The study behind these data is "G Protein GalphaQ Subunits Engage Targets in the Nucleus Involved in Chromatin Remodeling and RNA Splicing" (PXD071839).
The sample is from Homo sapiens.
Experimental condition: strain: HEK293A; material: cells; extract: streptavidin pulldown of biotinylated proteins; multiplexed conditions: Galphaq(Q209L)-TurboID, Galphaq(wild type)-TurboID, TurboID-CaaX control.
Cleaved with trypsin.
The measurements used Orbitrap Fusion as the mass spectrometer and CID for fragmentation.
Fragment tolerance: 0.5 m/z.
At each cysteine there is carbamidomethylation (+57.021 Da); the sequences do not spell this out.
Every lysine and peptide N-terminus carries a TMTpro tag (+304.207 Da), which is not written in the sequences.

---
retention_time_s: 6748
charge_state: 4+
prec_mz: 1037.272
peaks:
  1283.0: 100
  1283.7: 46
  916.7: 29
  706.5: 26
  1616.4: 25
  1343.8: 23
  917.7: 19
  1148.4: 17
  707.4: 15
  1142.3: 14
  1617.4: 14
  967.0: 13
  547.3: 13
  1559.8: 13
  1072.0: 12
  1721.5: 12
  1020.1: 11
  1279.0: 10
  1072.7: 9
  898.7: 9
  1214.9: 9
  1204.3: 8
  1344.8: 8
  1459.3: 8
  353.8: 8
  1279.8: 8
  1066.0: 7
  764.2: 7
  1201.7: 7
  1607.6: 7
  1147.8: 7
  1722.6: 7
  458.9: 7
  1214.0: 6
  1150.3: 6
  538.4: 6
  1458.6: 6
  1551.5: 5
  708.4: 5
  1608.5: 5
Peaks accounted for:
353.8  y(4) 2+
458.9  y(6) 2+
538.4  y(2)
706.5  y(4)
707.4  y(4) isotope
898.7  b(11) 2+ or y(6)-H2O
916.7  y(6)
917.7  y(6) isotope
1147.8  y(25) 3+
1214.0  b(16) 2+
1279.0  b(17) 2+
1458.6  b(20) 2+
Candidate peptides:
  AEVTEEVEDGKEEDEEEETENSLPIPASK with an M+1 precursor (about even, 40%)
  AEVTEEVEDGKEEDEEEETEN[Deamidated]SLPIPASK (less likely, 15%)
  other (about even, 45%)
Either deamidation, or the instrument picked a heavier isotope.
Measured neutral mass: 4145.059 Da (M+1 peak)